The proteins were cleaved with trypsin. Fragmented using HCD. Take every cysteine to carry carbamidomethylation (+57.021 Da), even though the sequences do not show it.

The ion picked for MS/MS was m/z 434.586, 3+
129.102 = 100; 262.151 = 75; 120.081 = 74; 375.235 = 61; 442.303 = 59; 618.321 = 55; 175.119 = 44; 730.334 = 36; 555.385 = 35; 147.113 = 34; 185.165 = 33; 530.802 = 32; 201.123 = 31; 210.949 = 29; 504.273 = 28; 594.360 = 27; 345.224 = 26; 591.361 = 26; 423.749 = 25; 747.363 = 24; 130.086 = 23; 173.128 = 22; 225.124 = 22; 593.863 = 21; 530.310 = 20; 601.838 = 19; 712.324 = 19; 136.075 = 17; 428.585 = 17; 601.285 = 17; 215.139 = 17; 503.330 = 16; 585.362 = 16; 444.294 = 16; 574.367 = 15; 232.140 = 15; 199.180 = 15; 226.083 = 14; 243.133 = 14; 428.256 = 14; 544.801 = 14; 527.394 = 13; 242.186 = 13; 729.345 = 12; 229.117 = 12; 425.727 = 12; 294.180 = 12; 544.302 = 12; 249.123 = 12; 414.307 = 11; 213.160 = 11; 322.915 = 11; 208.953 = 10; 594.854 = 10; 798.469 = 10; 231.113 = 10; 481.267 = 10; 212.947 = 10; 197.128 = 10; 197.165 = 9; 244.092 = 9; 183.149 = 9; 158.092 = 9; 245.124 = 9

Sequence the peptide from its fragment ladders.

The precursor m/z of 434.586 at charge 3+ translates to a neutral mass of 1300.736 Da.

y ions, from the C-terminus, starting at water plus a proton (19.018):
y1 175.119: +156.101 = R
y2 262.151: +87.032 = S
y3 375.235: +113.084 = L/I
y4 504.273: +129.038 = E
y5 618.321: +114.048 = N
y6 747.363: +129.042 = E
From the last y ion to the whole peptide (MH+): 554.38 = a gap of unknown composition

b ions read from the N-terminal end; the starting point is a proton (1.007):
b2 242.186: +241.179 = a gap consistent with K + L/I
b4 442.303: +200.117 = a gap consistent with L/I + S, or T + V
b5 555.385: +113.082 = L/I
b7 798.469: +243.084 = a gap consistent with D + Q, or E + N, or G + W

From these steps alone: [gap 241.179][gap 200.117]LENELSR. Each L may be isoleucine.

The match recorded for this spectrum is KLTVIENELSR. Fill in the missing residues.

241.179 Da is KL, whose residues add up to 241.179.
200.117 Da is TV, whose residues add up to 200.116.
Whole peptide: calculated 1300.735 Da, measured 1300.736.

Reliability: very high
Peak identities:
262.151	y2
375.235	y3
442.303	b4
618.321	y5
175.119	y1
730.334	y6-NH3
555.385	b5
504.273	y4
747.363	y6
428.585	parent-H2O³⁺
527.394	a5
242.186	b2
414.307	a4
798.469	b7
158.092	y1-NH3
245.124	y2-NH3